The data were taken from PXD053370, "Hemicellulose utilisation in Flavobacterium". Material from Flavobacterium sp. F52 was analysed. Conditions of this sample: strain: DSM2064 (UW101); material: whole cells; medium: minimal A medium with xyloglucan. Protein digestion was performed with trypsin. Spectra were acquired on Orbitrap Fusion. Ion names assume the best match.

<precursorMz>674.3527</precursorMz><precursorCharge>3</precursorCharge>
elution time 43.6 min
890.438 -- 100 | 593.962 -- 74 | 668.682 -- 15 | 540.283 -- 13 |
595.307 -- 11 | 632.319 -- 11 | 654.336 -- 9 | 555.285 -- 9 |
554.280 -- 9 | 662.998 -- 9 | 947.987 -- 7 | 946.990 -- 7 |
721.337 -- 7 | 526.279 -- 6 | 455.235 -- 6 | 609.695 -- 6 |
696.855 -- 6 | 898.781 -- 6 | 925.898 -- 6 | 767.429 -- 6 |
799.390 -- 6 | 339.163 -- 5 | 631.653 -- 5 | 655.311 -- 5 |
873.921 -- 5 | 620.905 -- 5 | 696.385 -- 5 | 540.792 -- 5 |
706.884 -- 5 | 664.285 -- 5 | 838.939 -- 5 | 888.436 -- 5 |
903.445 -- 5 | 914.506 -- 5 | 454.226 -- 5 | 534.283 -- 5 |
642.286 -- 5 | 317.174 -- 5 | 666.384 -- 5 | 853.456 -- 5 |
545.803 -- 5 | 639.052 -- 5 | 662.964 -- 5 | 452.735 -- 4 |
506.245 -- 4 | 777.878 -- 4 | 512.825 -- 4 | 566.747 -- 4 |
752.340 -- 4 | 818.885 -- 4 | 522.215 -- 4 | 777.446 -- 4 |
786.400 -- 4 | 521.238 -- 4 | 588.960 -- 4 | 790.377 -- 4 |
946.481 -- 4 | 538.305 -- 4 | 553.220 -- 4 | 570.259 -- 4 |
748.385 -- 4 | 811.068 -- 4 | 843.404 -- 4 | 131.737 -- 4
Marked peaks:
| m/z | ion |
|---|---|
| 666.384 | y6 |
| 767.429 | y7 |
| 914.506 | y8 |
| 526.279 | y9++ |
| 721.337 | y13++ |
| 777.878 | y14++ |
| 890.438 | y16++ |
| 593.962 | y16+++ |
| 946.990 | y17++ |
| 631.653 | y17+++ |
| 554.280 | b10++ |
| 655.311 | y12-NH3++ |
| 748.385 | b14-H2O++ |
| 799.390 | b15-NH3++ |
| 668.682 | parent-NH3+++ |
| 454.226 | internal PQID |
Best match: KLPQIDGSMHFTASTFLK, 90%
Modified residues: none
Formula: C92H145N23O26S
Mass error: -4.4 ppm
Share of listed intensity explained: 50%
Bond coverage: 8 of 17
Measured neutral mass: 2020.036 Da
Stretches of unproven order: P3-Q4, D6-M9, A13-K18